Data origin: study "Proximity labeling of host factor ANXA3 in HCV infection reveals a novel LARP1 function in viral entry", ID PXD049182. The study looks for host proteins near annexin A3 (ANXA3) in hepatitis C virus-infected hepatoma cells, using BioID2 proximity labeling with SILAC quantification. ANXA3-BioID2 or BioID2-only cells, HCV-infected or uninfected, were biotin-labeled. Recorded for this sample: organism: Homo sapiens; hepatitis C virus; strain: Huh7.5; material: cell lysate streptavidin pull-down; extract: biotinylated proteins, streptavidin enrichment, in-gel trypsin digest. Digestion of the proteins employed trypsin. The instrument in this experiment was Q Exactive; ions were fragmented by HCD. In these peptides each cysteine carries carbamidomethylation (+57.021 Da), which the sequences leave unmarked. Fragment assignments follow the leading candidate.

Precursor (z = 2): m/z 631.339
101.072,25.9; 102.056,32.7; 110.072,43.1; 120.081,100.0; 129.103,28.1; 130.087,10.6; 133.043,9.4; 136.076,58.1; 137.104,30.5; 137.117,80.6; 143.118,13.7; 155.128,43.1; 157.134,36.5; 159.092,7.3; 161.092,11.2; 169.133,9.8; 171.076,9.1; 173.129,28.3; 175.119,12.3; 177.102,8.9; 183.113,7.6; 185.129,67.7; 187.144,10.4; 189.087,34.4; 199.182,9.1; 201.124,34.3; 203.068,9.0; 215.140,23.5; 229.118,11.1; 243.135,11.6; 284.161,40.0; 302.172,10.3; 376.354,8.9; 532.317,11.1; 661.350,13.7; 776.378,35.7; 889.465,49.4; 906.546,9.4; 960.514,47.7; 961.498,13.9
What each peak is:
185.129: y1
532.317: y4
661.350: y5
776.378: y6
889.465: y7
960.514: y8
189.087: b2
302.172: b3
171.076: b2-H2O
284.161: b3-H2O
161.092: a2
173.129: int SL-CO
183.113: int SL-H2O
201.124: int SL
229.118: int LD
102.056: imm. E
120.081: imm. F
Top hit: TSLALDESLFR[+10.0083]
Conf.: secure, 99%
Elemental formula: C49[13C]6H90N10[15N]4O19
Bond coverage: 7 of 10
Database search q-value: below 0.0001